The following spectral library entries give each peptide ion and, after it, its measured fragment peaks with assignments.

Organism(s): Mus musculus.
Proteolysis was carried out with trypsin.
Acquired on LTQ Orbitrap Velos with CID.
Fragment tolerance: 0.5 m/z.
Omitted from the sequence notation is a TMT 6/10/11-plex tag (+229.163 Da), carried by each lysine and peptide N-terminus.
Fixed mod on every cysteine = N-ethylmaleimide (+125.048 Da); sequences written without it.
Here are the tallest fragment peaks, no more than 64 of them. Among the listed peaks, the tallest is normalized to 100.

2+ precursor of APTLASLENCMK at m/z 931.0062
(301.23,15) b1
(376.36,21) y1
(507.32,10) y2
(612.42,17) b4
(666.05,37)
(683.47,21) b5
(735.32,15) y3
(765.27,9)
(770.43,14) b6
(771.54,8) b6 M+1
(780.96,10) y11²⁺
(797.77,8)
(811.48,11)
(836.83,10)
(849.34,44) y4
(852.38,10)
(853.74,11)
(865.46,11) b7-H2O
(883.49,20) b7
(900.95,10)
(901.90,8)
(902.89,10)
(907.69,11)
(908.71,11)
(909.67,57)
(910.52,100)
(912.91,8)
(913.95,12)
(915.64,10)
(922.16,35) parent-H2O²⁺
(923.41,44)
(960.67,12)
(963.60,11)
(978.41,25) y5
(1012.61,25) b8
(1047.20,14)
(1048.04,14)
(1049.04,8)
(1051.36,10)
(1069.69,12)
(1075.50,9)
(1091.64,24) y6
(1096.56,8)
(1098.11,8)
(1123.71,13)
(1124.65,9)
(1126.68,12) b9
(1160.50,10)
(1178.50,47) y7
(1179.59,15) y7 M+1
(1249.63,38) y8
(1362.65,9) y9
(1387.54,13)
(1485.71,15) b11
(1500.60,10)
(1560.72,88) y11
(1561.70,16) y11 M+1
(1562.70,20)
(1631.79,13)
(1686.69,8)
(1703.77,21)
(1704.82,13)
(1705.71,19)
(1706.75,27)
Probability: 0.99

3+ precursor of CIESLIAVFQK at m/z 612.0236
(276.16,2)
(317.75,2)
(326.25,8) y3²⁺
(375.42,5)
(376.26,32) y1
(377.25,2) y1 M+1
(411.09,2)
(431.23,2)
(431.97,2)
(441.69,2)
(450.78,4) b5²⁺
(467.73,1)
(487.28,3) y2-NH3
(490.30,12)
(491.26,4)
(495.19,2)
(495.84,1)
(503.33,2)
(504.33,37) y2
(505.30,4) y2 M+1
(507.37,22) b6²⁺
(508.50,2)
(513.25,3)
(531.09,14)
(542.76,67) b7²⁺
(543.50,17)
(544.72,12)
(545.57,2)
(550.62,30)
(551.45,2)
(566.46,2)
(574.45,2)
(580.59,18)
(581.53,2)
(589.47,4)
(590.45,2)
(591.79,2)
(592.41,100) b8²⁺
(593.60,6)
(606.11,2)
(633.43,2)
(634.36,4) y3-NH3
(650.41,1)
(651.43,36) y3
(652.39,6) y3 M+1
(665.84,34) b9²⁺
(666.66,13)
(672.62,4)
(729.77,3)
(750.47,6) y4
(751.46,2) y4 M+1
(776.76,2)
(787.89,3)
(816.88,1)
(821.51,4) y5
(825.33,13)
(844.49,3)
(900.47,5) b5
(901.43,1) b5 M+1
(1013.50,5) b6
(1084.53,11) b7
(1085.55,2) b7 M+1
(1183.59,6) b8
(1184.51,2) b8 M+1
Probability: 0.99

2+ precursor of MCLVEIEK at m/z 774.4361
(230.10,24)
(333.23,13) a1
(361.25,22) b1
(376.32,52) y1
(458.30,19)
(505.41,50) y2
(535.30,11)
(589.37,39) b2
(618.38,72) y3
(619.36,15) y3 M+1
(651.57,22)
(674.29,18) a3
(694.95,40)
(696.04,22)
(701.04,17)
(702.30,74) b3
(703.32,9) b3 M+1
(714.63,10)
(729.46,22) y4-H2O
(747.43,91) y4
(748.37,13) y4 M+1
(749.49,9)
(750.74,11)
(751.68,14)
(752.74,10)
(754.01,63)
(765.45,23) parent-H2O²⁺
(793.45,12)
(794.35,21)
(795.41,10)
(801.37,62) b4
(802.44,15) b4 M+1
(846.52,54) y5
(847.43,14) y5 M+1
(857.34,10)
(865.82,10)
(874.39,10)
(902.62,11)
(922.36,12)
(930.45,100) b5
(931.38,28) b5 M+1
(932.45,10)
(940.85,27)
(959.64,30) y6
(960.63,15) y6 M+1
(1043.46,56) b6
(1044.44,11) b6 M+1
(1045.39,9)
(1074.92,9)
(1090.54,23)
(1172.53,71) b7
(1173.48,20) b7 M+1
(1187.55,66) y7
(1188.55,16) y7 M+1
(1189.55,15)
(1190.45,13)
(1274.55,31)
(1318.67,28)
(1389.60,24)
(1390.62,51)
(1391.59,45)
(1392.63,60)
(1393.64,66)
(1394.67,22)
Probability: 0.99